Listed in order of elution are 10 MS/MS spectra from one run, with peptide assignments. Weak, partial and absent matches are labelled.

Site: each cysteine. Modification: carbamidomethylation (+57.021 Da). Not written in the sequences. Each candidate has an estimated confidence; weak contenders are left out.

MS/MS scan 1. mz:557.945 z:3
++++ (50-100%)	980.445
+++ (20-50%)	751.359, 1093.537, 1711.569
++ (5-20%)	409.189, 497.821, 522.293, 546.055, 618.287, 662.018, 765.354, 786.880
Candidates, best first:
1. VAAAEHISQFNEEAR (confidence 0.90)
Monoisotopic mass: 1670.8012 Da | Matched intensity: 71% | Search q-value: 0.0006
Fragment annotation:
y5	618.287
y13^2	751.359
y6	765.354
y14^2	786.880
y8	980.445
y9	1093.537

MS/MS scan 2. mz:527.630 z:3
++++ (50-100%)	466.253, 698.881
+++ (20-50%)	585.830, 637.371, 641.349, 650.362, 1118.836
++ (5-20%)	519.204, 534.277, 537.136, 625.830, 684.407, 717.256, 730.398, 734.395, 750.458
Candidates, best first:
1. LAPEYEKLGASFKK (confidence 0.90)
Monoisotopic mass: 1579.8610 Da | Matched intensity: 78% | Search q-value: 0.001
Fragment annotation:
y12^3	466.253
y10^2	585.830
y6	637.371
y11-H2O^2	641.349
y11^2	650.362
y12^2	698.881
y13^2	734.395
y7	750.458

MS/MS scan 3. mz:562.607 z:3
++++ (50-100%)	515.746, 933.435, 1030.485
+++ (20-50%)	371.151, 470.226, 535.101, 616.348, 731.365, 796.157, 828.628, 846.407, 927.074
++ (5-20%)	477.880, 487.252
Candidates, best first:
1. VSDSVPAPSDDAEQLR (confidence 0.90)
Monoisotopic mass: 1684.7904 Da | Matched intensity: 79% | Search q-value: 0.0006
Fragment annotation:
b4-H2O	371.151
b5-H2O	470.226
y9^2	515.746
y5	616.348
y6	731.365
y7	846.407
y8	933.435
y9	1030.485

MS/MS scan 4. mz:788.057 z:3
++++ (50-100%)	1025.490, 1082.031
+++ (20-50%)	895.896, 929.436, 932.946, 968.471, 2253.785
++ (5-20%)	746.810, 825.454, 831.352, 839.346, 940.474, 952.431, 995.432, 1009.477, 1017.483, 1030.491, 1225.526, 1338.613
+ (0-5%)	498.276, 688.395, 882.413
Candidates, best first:
1. AQINATFNRYQDDHGEEILK (confidence 0.90)
Monoisotopic mass: 2361.1349 Da | Matched intensity: 63% | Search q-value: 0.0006
Fragment annotation:
b5	498.276
y6	688.395
y7	825.454
y14^2	882.413
y15^2	932.946
y8	940.474
y16^2	968.471
b17^2	995.432
y17^2	1025.490
y18^2	1082.031

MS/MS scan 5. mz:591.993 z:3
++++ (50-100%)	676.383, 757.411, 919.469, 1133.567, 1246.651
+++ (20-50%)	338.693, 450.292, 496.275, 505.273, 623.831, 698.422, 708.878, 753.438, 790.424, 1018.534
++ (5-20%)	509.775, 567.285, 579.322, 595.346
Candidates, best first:
1. IFPAVLDVENPEFKR (confidence 0.99)
Monoisotopic mass: 1772.9461 Da | Matched intensity: 87% | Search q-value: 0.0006
Fragment annotation:
y5^2	338.693
y3	450.292
y13^3	505.273
y8^2	509.775
y9^2	567.285
y4	579.322
int. PAVLDV	595.346
y10^2	623.831
y5	676.383
y12^2	708.878
y13^2	757.411
y6	790.424
y7	919.469
y8	1018.534
y9	1133.567
y10	1246.651

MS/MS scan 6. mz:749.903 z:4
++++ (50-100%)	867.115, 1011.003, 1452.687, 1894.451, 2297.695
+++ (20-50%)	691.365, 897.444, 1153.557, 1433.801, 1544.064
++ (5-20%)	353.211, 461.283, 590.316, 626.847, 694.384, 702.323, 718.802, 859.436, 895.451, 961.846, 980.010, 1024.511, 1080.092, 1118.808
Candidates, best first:
1. INGLPVKEVITDHKWLEEGFTESVQK (confidence 0.90)
Monoisotopic mass: 2995.5655 Da | Matched intensity: 44% | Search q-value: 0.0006
Fragment annotation:
y4	461.283
y5	590.316
y6	691.365
y14^2	859.436
y22^3	867.115
y8	895.451
y25^3	961.846
y9	1024.511
b19^2	1080.092
y10	1153.557
y12	1452.687

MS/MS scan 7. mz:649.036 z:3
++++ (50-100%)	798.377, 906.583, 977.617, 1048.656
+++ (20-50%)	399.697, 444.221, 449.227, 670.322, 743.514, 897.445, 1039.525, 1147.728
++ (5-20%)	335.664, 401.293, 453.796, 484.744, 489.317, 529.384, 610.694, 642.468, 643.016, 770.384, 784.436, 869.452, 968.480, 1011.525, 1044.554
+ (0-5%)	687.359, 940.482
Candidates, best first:
1. DRATPEQVAAYTLKLLR (confidence 0.99)
Monoisotopic mass: 1944.0793 Da | Matched intensity: 94% | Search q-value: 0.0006
Fragment annotation:
b6^2	335.664
b7^2	399.697
y3	401.293
b4	444.221
b8^2	449.227
y7^2	453.796
b9^2	484.744
y8^2	489.317
y4	529.384
y16^3	610.694
y5	642.468
b6	670.322
y6	743.514
a7	770.384
b7	798.377
a8	869.452
b8	897.445
y7	906.583
b9	968.480
y8	977.617
a10	1011.525
b10	1039.525
y9	1048.656
y10	1147.728

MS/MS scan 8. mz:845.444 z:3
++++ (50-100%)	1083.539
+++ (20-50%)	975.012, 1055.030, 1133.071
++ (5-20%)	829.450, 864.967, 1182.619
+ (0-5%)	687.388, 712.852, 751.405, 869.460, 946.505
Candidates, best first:
1. VAVVGCGYAGVELAATISERLQDR (confidence 0.90)
Monoisotopic mass: 2533.2959 Da | Matched intensity: 98% | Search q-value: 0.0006
Fragment annotation:
y5	687.388
y13^2	751.405
y15^2	829.450
y16^2	864.967
y17^2	946.505
y18^2	975.012
y19^2	1055.030
y20^2	1083.539
y21^2	1133.071
y22^2	1182.619

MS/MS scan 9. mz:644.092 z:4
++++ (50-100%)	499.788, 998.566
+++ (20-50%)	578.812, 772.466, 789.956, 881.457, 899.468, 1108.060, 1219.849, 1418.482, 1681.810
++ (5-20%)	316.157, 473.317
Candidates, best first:
1. VDTLMDKMLEQIGTPEALDLRGK (confidence 0.60)
Fragment annotation:
y4	473.317
y9^2	499.788
y11^2	578.812
y7	772.466
y9	998.566

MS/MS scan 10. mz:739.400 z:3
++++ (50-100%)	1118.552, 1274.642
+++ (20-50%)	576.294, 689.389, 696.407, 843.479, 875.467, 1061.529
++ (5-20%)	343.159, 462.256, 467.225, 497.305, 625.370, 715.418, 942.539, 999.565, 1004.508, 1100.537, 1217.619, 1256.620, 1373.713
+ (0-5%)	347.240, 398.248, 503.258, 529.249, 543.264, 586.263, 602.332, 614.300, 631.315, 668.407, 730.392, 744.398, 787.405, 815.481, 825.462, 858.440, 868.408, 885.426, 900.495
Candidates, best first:
1. LVQGVQAFVGVGGEWLNDLSK (confidence 0.99)
Monoisotopic mass: 2215.1637 Da | Matched intensity: 86% | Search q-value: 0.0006
Fragment annotation:
y4	462.256
b5	497.305
y5	576.294
b6	625.370
a7	668.407
y6	689.389
b7	696.407
y15-H2O^2	787.405
a8	815.481
b8-H2O	825.462
b8	843.479
y7-NH3	858.440
y7	875.467
b9	942.539
b10	999.565
y8	1004.508
y9	1061.529
y10-H2O	1100.537
y10	1118.552
y11	1217.619
y12-H2O	1256.620
y12	1274.642
y13	1373.713

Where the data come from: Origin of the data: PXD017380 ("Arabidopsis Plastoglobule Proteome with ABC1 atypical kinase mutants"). The sample was prepared from Arabidopsis thaliana. Sample details: strain: Col-0; time: 2.5 weeks growth; medium: soil, 16 hour photoperiod. Protease used: trypsin. Tandem mass spectra were obtained on Q Exactive.